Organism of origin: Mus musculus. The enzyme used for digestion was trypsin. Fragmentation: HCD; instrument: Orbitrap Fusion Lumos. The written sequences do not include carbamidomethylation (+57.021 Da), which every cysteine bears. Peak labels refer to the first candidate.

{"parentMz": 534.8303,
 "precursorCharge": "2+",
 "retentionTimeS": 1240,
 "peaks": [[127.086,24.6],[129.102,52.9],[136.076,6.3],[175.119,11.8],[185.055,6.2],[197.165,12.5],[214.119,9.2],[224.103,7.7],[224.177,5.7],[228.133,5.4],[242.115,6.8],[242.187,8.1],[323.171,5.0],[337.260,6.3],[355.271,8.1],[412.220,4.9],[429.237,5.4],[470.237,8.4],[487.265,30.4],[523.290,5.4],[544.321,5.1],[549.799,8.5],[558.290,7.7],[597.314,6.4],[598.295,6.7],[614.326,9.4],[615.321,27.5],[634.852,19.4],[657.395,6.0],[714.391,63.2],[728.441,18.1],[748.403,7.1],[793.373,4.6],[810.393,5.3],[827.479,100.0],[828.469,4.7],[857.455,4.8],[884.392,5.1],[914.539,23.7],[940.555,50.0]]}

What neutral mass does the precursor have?
1067.646 Da, from (m/z − 1.00728) × 2.

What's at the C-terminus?
Arginine, symbol R.

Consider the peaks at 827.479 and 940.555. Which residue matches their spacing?
The spacing of 113.076 matches leucine or isoleucine (L/I), whose residue mass is 113.084.

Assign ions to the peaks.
{"175.12": "y1", "224.18": "b2-H2O", "228.13": "internal-VQ", "242.19": "b2", "337.26": "b3-H2O", "355.27": "b3", "470.24": "y4-NH3", "487.27": "y4", "597.31": "y5-H2O", "598.30": "y5-NH3", "615.32": "y5", "714.39": "y6", "827.48": "y7", "940.56": "y8"}

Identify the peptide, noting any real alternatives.
- KLIVQPNTR 0.99

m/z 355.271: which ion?
The peak at m/z 355.271 comes from b3, that is, the first 3 residues (KLI), charge 1+.

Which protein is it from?
Dipeptidyl peptidase 3 (Dpp3, Q99KK7), residues 670 to 678.

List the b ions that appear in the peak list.
b2 and b3.